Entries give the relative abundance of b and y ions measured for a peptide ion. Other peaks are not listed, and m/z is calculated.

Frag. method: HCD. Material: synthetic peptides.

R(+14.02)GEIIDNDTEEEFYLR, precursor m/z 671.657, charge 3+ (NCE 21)
175.119 22 y1
288.203 34 y2
292.182 2 b5++
299.671 2 y4++
349.695 2 b6++
357.188 2 b3
364.192 2 y5++
406.717 4 b7++
428.714 10 y6++
451.266 50 y3
464.230 31 b8++
470.272 29 b4
493.235 8 y7++
514.754 63 b9++
543.759 23 y8++
579.275 26 b10++
583.356 64 b5
598.335 71 y4
643.797 38 b11++
658.294 2 y10++
698.383 31 b6
708.318 49 b12++
715.807 5 y11++
727.377 68 y5
781.852 18 b13++
812.426 18 b7
856.420 100 y6
863.384 14 b14++
919.926 2 b15++
927.453 48 b8
985.463 70 y7
1028.501 27 b9
1086.510 28 y8
1157.543 25 b10
1201.537 8 y9
1286.586 5 b11
1315.580 2 y10
1415.629 5 b12
1430.607 2 y11

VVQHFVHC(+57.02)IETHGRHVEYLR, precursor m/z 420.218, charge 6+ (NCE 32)
175.119 54 y1
199.144 7 b2
288.203 16 y2
340.192 2 y5++
389.544 32 y9+++
408.722 9 y6++
423.227 26 y10+++
451.266 65 y3
466.241 9 y11+++
486.772 5 y7++
503.936 6 y12+++
515.283 85 y8++
557.279 21 y13+++
580.309 46 y4
583.812 58 y9++
602.965 52 y14+++
611.330 7 b5
634.336 69 y10++
635.988 9 y15+++
679.377 16 y5
685.011 8 y16+++
698.858 100 y11++
710.398 2 b6
755.400 51 y12++
816.436 19 y6
835.415 63 y13++
903.944 11 y14++
953.479 4 y15++

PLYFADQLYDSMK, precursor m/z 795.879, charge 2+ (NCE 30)
147.113 13 y1
211.144 100 b2
278.153 4 y2
365.185 17 y3
374.207 48 b3
480.212 12 y4
521.276 14 b4
643.276 29 y5
707.340 4 b6
756.360 20 y6
884.418 19 y7
999.445 33 y8
1070.482 64 y9
1217.551 64 y10
1380.614 75 y11
1493.698 12 y12

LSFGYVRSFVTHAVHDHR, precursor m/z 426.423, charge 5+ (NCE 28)
175.119 12 y1
201.123 9 b2
282.635 7 y4++
312.178 80 y2
324.830 1 y8+++
332.170 2 y5++
367.688 7 y6++
427.205 9 y3
436.218 11 y7++
455.743 2 b8++
486.742 8 y8++
520.943 8 y13+++
536.276 2 y9++
564.264 21 y4
575.297 15 y14+++
594.305 100 y15+++
643.327 7 y16+++
653.326 2 y11++
663.332 19 y5
734.369 20 y6
871.428 3 y7
910.478 12 b8
1057.547 1 b9

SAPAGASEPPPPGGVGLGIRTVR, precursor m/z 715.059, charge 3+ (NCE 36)
159.076 3 b2
175.119 5 y1
256.129 3 b3
384.188 3 b5
591.359 12 y12++
639.886 46 y13++
688.412 51 y14++
736.938 100 y15++
801.460 4 y16++
844.976 16 y17++
880.494 5 y18++
909.005 15 y19++
944.524 7 y20++
993.050 4 y21++
1181.711 6 y12
1278.764 11 y13
1375.817 4 y14

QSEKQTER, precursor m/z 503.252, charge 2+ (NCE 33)
175.119 48 y1
216.098 7 b2
304.162 12 y2
331.185 22 y5++
405.209 66 y3
439.222 31 y7++
533.268 100 y4
661.363 54 y5
790.405 51 y6
877.437 33 y7

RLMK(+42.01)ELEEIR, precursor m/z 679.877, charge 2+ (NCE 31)
175.119 32 y1
270.192 1 b2
288.203 95 y2
401.233 2 b3
417.246 14 y3
546.288 2 y4
571.338 3 b4
659.372 13 y5
700.381 15 b5
788.415 7 y6
813.465 11 b6
942.508 29 b7
958.520 5 y7
1071.550 100 b8
1089.561 9 y8
1184.634 16 b9
1202.645 16 y9

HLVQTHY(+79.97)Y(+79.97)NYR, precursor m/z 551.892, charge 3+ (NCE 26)
175.119 12 y1
251.150 39 b2
350.219 3 b3
358.696 9 b6++
480.210 12 b7++
538.175 15 y6++
579.325 4 b5
588.699 14 y7++
652.729 3 y8++
658.747 10 b9++
695.255 4 y4
702.263 100 y9++
758.805 79 y10++
938.285 19 y5

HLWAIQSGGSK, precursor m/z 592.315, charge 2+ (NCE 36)
147.113 10 y1
234.145 5 y2
251.150 100 b2
291.166 10 y3
348.188 19 y4
435.220 44 y5
437.230 10 b3
508.267 12 b4
563.278 22 y6
621.351 7 b5
676.362 26 y7
747.400 33 y8
933.479 72 y9
1046.563 16 y10

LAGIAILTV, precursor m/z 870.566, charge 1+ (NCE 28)
185.128 6 b2
219.134 8 y2
242.150 18 b3
332.218 3 y3
355.234 26 b4
426.271 100 b5
445.302 2 y4
516.339 3 y5
539.355 100 b6
652.439 21 b7
686.445 2 y7
753.487 9 b8

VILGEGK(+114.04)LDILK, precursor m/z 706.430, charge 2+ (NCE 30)
147.113 15 y1
213.160 83 b2
260.197 10 y2
326.244 11 b3
373.281 8 y3
383.265 3 b4
450.779 2 y7++
488.308 11 y4
512.308 4 b5
515.301 3 y8++
543.811 20 y9++
600.353 100 y10++
601.392 13 y5
656.895 12 y11++
811.467 3 b7
843.530 6 y6
900.551 38 y7
924.551 2 b8
1029.594 18 y8
1039.578 3 b9
1086.615 97 y9
1152.662 3 b10
1199.699 86 y10
1265.746 3 b11
1312.783 2 y11

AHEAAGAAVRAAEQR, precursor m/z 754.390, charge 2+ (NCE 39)
175.119 28 y1
209.103 100 b2
303.178 48 y2
338.146 57 b3
409.183 19 b4
432.220 2 y3
450.754 1 y8++
480.220 7 b5
503.257 4 y4
514.783 2 y10++
537.242 5 b6
550.302 2 y11++
574.294 9 y5
585.821 16 y12++
608.279 6 b7
650.342 6 y13++
679.316 4 b8
718.871 7 y14++
778.384 2 b9
934.485 2 b10
1028.560 2 y10
1076.560 1 b12
1099.597 2 y11
1170.634 3 y12
1205.602 10 b13
1299.676 2 y13
1333.661 2 b14